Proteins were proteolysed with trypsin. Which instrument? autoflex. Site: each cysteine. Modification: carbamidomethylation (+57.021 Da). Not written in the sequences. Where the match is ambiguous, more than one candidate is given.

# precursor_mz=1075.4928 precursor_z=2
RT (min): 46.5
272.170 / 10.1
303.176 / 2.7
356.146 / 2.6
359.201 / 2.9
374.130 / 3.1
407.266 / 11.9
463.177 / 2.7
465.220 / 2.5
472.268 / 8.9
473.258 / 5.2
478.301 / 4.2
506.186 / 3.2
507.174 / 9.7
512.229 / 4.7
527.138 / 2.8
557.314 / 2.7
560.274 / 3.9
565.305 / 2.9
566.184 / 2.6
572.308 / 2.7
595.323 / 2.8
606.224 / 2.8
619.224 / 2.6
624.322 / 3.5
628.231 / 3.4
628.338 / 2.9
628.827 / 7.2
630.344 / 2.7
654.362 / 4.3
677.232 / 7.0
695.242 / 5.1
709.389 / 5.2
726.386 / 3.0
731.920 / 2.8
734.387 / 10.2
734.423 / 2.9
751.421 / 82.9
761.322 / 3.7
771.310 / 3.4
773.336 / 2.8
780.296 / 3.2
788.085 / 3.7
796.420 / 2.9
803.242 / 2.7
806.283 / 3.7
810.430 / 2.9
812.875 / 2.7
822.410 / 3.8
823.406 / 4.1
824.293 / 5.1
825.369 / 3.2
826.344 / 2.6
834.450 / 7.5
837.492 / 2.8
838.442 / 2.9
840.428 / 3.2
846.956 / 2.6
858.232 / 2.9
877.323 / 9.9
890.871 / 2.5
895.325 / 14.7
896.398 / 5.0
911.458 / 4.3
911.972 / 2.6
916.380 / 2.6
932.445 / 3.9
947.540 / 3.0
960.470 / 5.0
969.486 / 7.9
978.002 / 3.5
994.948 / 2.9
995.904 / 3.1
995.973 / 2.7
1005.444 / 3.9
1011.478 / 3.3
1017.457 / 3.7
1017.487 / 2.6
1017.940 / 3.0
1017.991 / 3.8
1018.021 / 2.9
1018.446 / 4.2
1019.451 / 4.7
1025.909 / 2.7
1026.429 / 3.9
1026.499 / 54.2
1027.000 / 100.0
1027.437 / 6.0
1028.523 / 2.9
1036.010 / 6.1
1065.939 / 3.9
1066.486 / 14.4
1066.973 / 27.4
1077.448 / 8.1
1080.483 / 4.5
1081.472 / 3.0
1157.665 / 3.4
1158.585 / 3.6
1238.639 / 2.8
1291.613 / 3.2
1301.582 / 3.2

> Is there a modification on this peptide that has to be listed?
Yes, it has phosphorylation on T12.

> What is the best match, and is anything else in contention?
1. DDEFTSEAPILT[Phospho]PPREPR, probability 99%

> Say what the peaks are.
m/z 1027.00: parent-98^2 13C
m/z 751.42: y6
m/z 1026.50: parent-98^2
m/z 1066.97: parent-17^2
m/z 895.33: b8
m/z 1066.49: parent-18^2
m/z 734.39: y6-17
m/z 272.17: y2
m/z 877.32: b8-18
m/z 507.17: b4
m/z 834.45: y7-98
m/z 677.23: b6-18
m/z 824.29: b7
m/z 695.24: b6
m/z 960.47: y16^2
m/z 654.36: y5
m/z 932.45: y7
m/z 822.41: y14^2
m/z 1017.99: y17^2
m/z 806.28: b7-18
m/z 1158.59: y9
m/z 1157.67: y10-98
m/z 1301.58: b12-98
m/z 947.54: y8-98
m/z 628.34: y10^2
m/z 1238.64: y10-17
m/z 557.31: y4
m/z 846.96: y15-98^2

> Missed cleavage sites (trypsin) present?
1; cleavage was missed after R15.

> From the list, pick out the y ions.
y2, y4, y5, y6, y7, y9, y10, y14, y16 and y17.

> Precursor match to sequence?
Expected m/z 1075.4937; deviation -0.9 ppm.